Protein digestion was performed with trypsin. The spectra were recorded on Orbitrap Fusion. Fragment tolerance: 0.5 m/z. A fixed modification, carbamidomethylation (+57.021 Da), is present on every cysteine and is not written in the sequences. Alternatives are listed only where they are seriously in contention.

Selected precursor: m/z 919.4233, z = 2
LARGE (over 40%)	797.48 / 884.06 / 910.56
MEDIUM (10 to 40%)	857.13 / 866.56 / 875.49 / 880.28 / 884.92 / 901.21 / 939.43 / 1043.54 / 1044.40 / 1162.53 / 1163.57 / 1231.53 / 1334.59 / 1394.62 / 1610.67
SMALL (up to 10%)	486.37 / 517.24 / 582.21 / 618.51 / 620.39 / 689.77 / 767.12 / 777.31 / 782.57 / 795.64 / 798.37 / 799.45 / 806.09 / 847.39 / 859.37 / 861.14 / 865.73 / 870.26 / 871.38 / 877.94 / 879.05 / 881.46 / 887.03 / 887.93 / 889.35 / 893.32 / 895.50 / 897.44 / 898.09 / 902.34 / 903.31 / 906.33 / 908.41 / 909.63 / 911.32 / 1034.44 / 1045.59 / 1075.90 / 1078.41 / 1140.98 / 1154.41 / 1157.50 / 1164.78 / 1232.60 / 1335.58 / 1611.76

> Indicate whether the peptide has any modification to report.
Yes (oxidation on M10).

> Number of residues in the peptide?
It has 16 residues.

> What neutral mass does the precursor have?
It is 1836.832 Da, since (m/z − 1.00728) × 2 gives that value.

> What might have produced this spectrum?
VQSEYGMYLM[Oxidation]SGETVK (confidence 99%)

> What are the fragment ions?
620.39 -> y6; 880.28 -> y8; 1043.54 -> y9; 1231.53 -> y11; 1394.62 -> y12; 1610.67 -> y14; 1157.50 -> y10-NH3; 777.31 -> b7-H2O; 1334.59 -> a12; 910.56 -> prec-H2O++; 881.46 -> y8 iso1; 1044.40 -> y9 iso1; 1232.60 -> y11 iso1; 1611.76 -> y14 iso1

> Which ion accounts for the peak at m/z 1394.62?
m/z 1394.62 represents y12, namely the last 12 residues (YGMYLMSGETVK), charge 1+.

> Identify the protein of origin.
Bacterial Pleckstrin homology domain-containing protein (B2M23_00195, A0AAC9QY25), residues 28 to 43.

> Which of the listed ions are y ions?
y6, y8, y9, y11, y12 and y14.

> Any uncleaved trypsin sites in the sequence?
There are none.